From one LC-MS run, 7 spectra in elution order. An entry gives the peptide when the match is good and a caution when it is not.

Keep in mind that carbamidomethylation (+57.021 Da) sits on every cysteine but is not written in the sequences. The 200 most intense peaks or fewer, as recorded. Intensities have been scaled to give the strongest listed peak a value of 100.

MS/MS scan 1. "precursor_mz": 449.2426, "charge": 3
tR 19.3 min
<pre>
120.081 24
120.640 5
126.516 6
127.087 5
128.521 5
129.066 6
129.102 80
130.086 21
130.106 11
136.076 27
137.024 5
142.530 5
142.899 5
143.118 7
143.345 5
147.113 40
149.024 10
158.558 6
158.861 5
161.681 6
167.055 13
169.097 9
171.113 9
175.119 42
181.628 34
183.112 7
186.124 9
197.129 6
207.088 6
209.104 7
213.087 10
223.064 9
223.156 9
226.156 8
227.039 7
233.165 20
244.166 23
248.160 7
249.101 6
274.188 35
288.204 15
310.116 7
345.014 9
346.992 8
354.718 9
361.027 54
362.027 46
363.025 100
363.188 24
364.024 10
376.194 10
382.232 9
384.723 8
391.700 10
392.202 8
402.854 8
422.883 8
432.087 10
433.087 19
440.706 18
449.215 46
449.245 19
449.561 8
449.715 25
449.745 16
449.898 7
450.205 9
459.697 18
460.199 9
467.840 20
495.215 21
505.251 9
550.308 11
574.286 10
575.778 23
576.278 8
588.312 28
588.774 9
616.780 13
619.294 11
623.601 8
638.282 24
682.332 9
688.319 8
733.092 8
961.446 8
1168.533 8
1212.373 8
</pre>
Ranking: not identified

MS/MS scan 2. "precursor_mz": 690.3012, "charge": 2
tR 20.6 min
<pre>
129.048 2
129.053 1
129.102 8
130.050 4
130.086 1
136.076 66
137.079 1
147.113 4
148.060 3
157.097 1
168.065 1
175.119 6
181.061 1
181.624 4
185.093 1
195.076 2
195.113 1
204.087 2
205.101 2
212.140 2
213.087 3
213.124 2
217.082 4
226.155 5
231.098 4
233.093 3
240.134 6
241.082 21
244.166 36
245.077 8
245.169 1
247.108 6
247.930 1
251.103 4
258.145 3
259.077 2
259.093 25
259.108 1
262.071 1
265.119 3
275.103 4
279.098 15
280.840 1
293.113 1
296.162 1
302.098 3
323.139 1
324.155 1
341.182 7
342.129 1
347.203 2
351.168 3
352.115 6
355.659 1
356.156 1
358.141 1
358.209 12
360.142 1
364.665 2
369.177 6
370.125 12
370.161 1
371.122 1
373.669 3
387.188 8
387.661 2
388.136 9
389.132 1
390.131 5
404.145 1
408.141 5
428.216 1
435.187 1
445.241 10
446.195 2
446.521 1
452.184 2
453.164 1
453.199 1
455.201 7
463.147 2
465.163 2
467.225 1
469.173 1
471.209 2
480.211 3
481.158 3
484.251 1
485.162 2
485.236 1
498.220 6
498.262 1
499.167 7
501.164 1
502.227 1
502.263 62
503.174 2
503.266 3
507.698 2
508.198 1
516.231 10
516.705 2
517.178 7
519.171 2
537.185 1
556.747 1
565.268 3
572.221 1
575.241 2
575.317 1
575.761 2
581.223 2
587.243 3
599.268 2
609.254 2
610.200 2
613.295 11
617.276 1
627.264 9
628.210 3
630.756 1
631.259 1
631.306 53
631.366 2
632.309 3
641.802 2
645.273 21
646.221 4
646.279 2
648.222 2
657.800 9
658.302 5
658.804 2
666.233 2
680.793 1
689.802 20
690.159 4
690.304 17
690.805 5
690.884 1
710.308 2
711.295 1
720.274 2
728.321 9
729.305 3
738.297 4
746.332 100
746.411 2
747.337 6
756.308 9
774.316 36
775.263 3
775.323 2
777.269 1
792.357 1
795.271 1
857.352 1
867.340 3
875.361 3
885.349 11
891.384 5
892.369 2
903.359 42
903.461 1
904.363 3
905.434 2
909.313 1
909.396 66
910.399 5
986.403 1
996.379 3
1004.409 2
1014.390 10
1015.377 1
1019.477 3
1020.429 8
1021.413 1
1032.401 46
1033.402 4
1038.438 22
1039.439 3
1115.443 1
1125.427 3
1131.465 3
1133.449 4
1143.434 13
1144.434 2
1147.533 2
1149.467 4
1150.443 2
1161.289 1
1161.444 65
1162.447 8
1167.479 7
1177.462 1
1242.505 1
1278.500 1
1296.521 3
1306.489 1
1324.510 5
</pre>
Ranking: no reliable match
A peptide near this m/z would explain some peaks: KEEEEEEEEYDEGSNPK, charge 3, m/z 690.62; its peaks: y1 147.113, y2 244.166, b2 258.145, y3 358.209, b3 387.188, y4 445.241, y5 502.263, b4 516.231, y6 631.306, b5 645.273, y7 746.332, b6 774.316, b7 903.359, y8 909.396, b8 1032.401, y9 1038.438, b9 1161.444, y10 1167.479, y11 1296.521, b10 1324.510

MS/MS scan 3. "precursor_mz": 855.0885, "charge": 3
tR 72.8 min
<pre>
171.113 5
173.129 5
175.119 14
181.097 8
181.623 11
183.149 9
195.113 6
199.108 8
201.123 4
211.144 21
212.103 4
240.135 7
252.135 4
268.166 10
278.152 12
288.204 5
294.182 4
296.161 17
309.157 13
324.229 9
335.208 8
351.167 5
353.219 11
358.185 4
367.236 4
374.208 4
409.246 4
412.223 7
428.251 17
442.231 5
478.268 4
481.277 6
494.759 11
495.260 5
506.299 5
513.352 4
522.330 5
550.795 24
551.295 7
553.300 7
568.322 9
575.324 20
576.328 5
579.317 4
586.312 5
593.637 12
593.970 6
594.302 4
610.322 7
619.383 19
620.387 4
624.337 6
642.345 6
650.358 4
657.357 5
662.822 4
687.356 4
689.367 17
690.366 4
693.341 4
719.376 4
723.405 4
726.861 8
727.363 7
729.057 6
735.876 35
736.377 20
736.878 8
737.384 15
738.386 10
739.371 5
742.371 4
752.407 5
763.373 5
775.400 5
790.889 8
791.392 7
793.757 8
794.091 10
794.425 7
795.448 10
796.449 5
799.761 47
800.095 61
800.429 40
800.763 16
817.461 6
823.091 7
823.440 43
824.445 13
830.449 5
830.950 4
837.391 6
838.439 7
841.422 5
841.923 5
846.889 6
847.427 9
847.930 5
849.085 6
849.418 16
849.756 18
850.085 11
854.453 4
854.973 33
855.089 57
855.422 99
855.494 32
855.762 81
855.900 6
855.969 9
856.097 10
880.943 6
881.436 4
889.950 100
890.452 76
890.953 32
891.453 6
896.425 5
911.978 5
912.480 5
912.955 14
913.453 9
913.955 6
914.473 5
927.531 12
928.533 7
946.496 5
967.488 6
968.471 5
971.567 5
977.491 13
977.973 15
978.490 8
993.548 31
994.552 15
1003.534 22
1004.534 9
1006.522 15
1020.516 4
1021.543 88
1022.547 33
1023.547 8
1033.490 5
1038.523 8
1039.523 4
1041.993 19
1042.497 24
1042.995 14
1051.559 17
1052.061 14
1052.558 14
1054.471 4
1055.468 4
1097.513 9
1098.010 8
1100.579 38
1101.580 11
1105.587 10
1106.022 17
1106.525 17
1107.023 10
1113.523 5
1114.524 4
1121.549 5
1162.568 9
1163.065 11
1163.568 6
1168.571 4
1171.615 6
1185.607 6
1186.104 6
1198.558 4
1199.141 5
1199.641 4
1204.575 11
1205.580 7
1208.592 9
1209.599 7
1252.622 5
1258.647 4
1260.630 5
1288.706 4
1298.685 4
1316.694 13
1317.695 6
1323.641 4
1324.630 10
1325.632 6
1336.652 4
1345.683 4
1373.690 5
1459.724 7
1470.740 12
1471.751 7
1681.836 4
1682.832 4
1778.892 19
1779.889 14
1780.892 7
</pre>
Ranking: unidentified
A peptide near this m/z would explain some peaks: SNRPIPSAPTPPTPLIPPNPPSHSNLYPTVMK, charge 4, m/z 855.21; its peaks: y2 278.152, b3 358.185, y4 478.268, b5 568.322, y5 575.324, y6 738.386, b7 752.407, b8 823.440, b10 1021.543, b13 1316.694, y12 1373.690, y13 1470.740, y15 1681.836, y16 1778.892

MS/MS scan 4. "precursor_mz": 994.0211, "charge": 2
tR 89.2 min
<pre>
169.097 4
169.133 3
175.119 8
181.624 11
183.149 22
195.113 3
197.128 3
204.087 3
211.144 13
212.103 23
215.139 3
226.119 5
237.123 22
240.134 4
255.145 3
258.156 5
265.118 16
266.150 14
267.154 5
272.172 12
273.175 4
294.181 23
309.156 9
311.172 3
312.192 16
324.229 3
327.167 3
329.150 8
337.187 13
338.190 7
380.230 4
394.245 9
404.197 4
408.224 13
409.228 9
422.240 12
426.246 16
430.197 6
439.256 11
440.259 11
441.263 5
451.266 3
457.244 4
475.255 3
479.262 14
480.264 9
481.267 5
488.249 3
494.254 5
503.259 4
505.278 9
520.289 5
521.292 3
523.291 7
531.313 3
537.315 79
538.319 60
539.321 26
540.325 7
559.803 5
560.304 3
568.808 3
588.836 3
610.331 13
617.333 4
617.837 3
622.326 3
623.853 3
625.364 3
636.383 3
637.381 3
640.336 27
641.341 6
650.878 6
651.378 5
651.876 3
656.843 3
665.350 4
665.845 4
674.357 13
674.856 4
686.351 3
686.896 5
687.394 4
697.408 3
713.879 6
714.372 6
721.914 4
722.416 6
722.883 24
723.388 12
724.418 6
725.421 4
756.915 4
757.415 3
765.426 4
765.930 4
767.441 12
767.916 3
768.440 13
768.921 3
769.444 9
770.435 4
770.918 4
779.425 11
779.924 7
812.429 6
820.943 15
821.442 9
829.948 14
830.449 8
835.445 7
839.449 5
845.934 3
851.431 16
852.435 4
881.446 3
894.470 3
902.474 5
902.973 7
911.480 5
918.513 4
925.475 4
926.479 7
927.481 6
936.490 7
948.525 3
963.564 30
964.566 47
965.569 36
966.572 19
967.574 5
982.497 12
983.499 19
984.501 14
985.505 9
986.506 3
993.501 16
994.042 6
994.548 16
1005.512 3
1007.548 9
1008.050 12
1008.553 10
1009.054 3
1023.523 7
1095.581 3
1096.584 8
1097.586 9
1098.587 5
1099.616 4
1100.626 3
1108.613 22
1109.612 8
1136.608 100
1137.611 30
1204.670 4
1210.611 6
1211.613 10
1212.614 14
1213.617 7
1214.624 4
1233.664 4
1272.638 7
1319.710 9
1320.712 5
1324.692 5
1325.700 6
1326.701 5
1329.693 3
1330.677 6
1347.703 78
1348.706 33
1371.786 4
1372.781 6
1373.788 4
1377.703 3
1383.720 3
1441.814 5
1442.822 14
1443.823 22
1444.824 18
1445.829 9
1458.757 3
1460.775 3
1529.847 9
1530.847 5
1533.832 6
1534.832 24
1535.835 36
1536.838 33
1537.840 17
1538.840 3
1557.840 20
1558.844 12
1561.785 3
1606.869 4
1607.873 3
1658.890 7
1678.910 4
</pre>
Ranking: none found

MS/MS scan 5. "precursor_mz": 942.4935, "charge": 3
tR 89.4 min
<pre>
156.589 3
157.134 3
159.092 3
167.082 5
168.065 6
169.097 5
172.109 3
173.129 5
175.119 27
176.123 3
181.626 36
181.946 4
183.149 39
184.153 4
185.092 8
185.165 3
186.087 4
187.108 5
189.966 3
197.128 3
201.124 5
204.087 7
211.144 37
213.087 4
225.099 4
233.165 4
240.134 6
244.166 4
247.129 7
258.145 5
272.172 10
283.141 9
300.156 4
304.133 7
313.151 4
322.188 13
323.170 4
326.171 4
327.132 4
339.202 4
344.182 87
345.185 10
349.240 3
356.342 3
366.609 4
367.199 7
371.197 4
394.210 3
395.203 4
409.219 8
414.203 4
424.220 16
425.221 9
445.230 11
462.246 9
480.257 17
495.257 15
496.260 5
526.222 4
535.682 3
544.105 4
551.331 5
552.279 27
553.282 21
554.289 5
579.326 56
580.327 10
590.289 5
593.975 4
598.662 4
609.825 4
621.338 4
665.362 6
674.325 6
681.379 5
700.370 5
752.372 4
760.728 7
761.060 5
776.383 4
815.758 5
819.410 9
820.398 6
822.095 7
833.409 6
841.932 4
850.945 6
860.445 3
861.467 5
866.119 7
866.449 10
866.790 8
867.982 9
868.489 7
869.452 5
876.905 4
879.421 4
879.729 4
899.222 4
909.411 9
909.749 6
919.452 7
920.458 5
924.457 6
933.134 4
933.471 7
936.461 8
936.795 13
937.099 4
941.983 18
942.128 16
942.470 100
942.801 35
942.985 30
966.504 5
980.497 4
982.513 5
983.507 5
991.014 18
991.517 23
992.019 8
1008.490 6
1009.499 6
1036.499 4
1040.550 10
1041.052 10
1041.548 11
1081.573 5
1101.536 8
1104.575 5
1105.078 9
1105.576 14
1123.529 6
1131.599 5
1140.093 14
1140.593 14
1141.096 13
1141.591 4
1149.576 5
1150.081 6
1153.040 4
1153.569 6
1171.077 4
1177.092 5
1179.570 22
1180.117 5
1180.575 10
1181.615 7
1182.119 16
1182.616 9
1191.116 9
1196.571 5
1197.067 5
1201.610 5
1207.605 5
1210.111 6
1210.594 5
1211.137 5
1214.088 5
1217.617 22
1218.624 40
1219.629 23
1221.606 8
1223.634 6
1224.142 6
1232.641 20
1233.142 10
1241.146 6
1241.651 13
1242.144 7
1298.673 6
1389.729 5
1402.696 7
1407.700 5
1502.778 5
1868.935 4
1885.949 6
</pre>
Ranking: not identified

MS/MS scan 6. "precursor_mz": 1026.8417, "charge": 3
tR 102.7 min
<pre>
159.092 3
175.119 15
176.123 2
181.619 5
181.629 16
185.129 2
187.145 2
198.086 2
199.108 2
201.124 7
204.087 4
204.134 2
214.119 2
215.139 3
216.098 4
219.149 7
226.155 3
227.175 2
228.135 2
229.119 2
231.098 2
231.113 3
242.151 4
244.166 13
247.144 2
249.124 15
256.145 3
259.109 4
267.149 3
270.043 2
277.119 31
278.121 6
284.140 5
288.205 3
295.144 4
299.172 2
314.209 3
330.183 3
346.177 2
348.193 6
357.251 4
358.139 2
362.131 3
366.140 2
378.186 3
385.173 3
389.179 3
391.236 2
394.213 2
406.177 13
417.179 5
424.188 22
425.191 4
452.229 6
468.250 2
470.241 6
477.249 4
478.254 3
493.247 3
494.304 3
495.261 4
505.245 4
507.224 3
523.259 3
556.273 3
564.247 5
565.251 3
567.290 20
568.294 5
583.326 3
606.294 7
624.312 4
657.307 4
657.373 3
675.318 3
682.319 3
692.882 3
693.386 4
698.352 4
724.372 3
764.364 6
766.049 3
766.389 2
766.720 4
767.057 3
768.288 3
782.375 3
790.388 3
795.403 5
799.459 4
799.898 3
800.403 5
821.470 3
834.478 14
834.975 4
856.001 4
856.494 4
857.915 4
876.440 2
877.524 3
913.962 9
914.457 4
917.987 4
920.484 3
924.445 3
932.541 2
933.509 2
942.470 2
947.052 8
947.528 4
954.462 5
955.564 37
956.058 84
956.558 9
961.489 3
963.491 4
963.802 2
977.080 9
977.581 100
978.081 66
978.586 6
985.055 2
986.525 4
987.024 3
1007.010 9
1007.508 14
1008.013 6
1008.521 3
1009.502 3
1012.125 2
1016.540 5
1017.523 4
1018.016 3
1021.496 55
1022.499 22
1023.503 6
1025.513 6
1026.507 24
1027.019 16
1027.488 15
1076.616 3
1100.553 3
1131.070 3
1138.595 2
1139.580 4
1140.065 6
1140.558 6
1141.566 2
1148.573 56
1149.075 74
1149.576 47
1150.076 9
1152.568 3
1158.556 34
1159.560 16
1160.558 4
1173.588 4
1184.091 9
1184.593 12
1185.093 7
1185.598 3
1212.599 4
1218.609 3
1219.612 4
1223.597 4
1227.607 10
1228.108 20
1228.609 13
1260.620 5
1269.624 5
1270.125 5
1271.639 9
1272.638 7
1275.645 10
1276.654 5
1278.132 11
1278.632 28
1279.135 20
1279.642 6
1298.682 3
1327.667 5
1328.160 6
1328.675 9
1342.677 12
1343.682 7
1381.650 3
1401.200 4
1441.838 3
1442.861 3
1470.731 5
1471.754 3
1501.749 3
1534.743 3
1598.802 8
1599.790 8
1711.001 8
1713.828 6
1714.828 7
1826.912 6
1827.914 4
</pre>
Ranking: none found

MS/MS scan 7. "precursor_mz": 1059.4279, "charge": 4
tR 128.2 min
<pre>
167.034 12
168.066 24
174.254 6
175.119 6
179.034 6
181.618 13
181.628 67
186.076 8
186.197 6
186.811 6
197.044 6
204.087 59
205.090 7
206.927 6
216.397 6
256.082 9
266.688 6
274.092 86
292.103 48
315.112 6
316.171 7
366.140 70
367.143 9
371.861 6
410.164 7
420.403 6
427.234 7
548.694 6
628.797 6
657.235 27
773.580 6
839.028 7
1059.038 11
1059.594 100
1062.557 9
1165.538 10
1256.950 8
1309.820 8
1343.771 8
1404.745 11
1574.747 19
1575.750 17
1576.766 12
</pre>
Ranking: no peptide assigned

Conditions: The sample originates from Cricetulus griseus. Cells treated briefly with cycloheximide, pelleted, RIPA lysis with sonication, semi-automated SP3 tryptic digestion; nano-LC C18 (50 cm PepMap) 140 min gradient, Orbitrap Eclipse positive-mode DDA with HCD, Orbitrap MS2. Recorded for this sample: strain: CHO-K1GS (non-antibody producing); material: cell pellet; medium: CD FortiCHO with 4 mM L-glutamine; treatment: cycloheximide before harvest; dose: 100 µg/ml for 5 min; time: 96 h (exponential phase). The enzyme used for digestion was trypsin. Spectra were recorded on Orbitrap Eclipse using HCD fragmentation.